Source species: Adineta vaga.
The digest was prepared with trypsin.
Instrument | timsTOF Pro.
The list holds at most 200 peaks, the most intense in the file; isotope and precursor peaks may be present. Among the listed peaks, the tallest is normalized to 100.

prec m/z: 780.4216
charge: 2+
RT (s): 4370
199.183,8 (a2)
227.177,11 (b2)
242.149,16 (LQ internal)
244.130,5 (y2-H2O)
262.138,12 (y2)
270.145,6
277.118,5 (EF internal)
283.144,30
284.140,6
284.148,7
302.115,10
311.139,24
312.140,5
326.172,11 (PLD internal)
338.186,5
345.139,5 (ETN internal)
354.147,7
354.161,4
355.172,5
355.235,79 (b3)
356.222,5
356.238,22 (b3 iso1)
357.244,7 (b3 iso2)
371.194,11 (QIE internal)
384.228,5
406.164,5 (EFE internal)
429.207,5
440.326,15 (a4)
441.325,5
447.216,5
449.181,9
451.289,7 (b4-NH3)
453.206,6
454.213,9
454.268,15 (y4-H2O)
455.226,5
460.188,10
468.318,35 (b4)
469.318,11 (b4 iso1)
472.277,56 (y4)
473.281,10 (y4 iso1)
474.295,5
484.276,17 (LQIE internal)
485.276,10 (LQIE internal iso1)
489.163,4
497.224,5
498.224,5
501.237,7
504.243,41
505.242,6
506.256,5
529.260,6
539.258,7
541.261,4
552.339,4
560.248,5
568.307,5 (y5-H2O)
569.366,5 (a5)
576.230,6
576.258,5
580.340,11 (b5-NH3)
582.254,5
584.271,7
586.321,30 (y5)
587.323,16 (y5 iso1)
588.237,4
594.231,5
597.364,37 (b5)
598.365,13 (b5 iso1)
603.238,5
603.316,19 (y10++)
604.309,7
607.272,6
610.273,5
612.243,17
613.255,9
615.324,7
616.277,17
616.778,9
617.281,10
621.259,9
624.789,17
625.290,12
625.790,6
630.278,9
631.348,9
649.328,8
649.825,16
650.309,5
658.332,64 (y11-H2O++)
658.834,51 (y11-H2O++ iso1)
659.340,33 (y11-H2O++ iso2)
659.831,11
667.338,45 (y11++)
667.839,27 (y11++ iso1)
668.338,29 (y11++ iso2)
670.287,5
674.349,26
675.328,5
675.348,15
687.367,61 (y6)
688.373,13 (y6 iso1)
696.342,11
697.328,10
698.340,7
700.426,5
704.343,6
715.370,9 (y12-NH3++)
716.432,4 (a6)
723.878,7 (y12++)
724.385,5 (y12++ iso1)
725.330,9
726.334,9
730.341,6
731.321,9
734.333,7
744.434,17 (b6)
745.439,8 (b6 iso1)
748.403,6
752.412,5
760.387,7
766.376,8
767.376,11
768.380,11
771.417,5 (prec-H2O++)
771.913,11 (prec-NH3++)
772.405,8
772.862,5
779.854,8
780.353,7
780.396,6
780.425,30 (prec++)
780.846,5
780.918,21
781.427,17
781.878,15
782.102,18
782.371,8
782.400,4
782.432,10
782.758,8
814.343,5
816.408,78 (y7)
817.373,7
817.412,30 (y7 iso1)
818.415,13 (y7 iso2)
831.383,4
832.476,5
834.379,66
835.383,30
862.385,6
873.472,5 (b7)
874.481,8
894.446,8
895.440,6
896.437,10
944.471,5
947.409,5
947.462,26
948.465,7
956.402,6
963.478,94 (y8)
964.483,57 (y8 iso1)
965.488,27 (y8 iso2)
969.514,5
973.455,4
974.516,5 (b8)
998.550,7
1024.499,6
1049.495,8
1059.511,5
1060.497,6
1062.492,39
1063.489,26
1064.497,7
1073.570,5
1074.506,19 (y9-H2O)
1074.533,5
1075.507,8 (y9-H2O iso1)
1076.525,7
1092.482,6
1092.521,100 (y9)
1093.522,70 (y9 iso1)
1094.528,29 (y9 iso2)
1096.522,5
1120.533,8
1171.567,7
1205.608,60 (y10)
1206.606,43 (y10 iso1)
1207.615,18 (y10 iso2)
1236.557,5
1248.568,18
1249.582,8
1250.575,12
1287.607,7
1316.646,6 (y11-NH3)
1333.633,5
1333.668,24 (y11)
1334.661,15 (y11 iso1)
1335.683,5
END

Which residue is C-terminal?
K (lysine).

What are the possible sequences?
LLQIEFETNPLDK
ID confidence: 0.99
Looks chimeric with: YFWDLC[Carbamidomethyl]AVGDANK/2 at m/z 779.86, with b2 311.139, y5 504.243, b4 612.243, y7 674.349, b5 725.330, y8 834.379, y9 947.462, b7 956.402, y10 1062.492, y11 1248.568